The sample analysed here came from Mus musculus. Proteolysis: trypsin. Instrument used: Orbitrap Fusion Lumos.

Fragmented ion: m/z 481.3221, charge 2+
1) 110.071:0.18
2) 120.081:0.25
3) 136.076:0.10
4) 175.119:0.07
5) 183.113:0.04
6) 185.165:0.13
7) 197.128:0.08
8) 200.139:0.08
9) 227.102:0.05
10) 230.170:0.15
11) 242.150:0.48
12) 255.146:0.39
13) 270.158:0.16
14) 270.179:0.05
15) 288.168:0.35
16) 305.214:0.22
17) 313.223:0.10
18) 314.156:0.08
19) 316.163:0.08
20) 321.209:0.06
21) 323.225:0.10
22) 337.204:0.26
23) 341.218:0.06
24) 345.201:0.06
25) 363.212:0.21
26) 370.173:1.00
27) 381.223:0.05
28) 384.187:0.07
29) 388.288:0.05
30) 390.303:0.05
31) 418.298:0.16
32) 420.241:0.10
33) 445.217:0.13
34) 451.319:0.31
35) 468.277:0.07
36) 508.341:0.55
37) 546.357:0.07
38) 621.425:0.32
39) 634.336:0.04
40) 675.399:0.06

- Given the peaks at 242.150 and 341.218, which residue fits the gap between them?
  They sit 99.068 apart, and that matches valine (V) (residue mass 99.068).

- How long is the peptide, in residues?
  7 amino acid residues.

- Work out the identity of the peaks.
  y2 508.341
b3 242.150
y3 621.425
y1 451.319
whole tag 305.214
a4 313.223
b4 341.218
internal-GLV 270.179

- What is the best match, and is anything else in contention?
  AGLVIGK[+304.2071], probability 0.95

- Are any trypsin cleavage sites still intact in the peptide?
  No, none.

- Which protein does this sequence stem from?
  Far upstream element-binding protein 1 (Fubp1, Q91WJ8), residues 193 to 199; the same sequence is also encoded elsewhere (other genes: 1).

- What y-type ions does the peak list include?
  y1, y2 and y3.

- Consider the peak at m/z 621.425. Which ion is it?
  m/z 621.425 is identified as y3, representing the last 3 residues (IGK), charge 1+.